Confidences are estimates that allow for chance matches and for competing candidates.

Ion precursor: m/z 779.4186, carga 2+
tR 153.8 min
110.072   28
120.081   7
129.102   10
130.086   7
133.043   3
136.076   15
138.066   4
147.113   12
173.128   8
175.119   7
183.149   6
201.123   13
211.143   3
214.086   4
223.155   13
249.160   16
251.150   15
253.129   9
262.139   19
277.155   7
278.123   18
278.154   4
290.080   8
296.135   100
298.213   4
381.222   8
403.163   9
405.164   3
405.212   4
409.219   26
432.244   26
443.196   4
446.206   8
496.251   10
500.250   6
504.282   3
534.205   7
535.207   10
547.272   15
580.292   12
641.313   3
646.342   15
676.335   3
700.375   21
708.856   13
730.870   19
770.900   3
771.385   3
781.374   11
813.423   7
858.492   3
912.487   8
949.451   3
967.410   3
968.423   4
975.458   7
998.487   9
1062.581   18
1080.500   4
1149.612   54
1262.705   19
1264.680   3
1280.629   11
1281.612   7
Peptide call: SAHISGFLVVDGIDK (0.99)
Elemental formula: C70H112N18O22 | Calculated monoisotopic mass: 1556.8199 Da | Backbone bonds with an ion: 11 of 14 | Protein: Multimerin-1 (MMRN1, Q13201) | Taxon: Homo sapiens
Assigned peaks:
296.135,b3
1149.612,y11
110.072,imm. H
432.244,y4
409.219,b4
700.375,y13++
1262.705,y12
262.139,y2
278.123,b3-H2O
1062.581,y10
646.342,y6
547.272,y5
251.150,internal-HI
223.155,internal-HI-CO
201.123,internal-IS
147.113,y1
496.251,b5
129.102,y1-H2O
381.222,a4
173.128,internal-IS-CO
912.487,b9
120.081,imm. F
130.086,y1-NH3
813.423,b8
405.212,internal-ISGF
858.492,y8
770.900,parent-NH3++

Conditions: Origin (species): Homo sapiens. Conditions of this sample: material: peripheral blood mononuclear cell nuclear extract; treatment: none (nuclear proteome); extract: nuclear extract, FASP digest; method: label-free, SAX fractionation; fraction: SAX pH 6. Precursor fragmentation: HCD.